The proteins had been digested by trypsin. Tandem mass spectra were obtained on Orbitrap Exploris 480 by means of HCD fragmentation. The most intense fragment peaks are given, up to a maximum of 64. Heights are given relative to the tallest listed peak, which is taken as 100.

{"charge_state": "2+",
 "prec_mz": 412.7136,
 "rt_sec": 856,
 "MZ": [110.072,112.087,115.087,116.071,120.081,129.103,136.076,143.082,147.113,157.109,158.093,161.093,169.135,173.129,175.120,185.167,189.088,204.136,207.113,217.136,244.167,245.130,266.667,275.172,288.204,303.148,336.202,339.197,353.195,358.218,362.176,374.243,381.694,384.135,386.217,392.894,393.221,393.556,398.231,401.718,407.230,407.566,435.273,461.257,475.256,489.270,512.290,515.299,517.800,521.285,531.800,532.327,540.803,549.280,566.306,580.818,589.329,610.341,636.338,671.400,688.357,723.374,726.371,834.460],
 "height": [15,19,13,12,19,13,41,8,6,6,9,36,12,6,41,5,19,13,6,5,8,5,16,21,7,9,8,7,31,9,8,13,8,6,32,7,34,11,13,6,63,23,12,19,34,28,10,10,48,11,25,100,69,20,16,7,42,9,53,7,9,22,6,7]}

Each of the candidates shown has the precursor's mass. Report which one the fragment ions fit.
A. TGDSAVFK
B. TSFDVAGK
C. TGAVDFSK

B
Tally of matched b and y ions: 2 for A, 8 for B and 2 for C.

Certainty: near certain
Labelled peaks: y1 +K 147.11, y2 +G 204.14, y3 +A 275.17, y4 +V 374.24, y5 +D 489.27, y6 +F 636.34, y7 +S 723.37, b2 +TS 189.09, y1-H2O 129.10, a2 161.09, Imm-F 120.08
Likely co-fragmented peptide: RGTAYRPFLR/3 at m/z 412.91, with y1 175.12, y2 288.20, b4 386.22, y3 435.27, y4 532.33, b5 549.28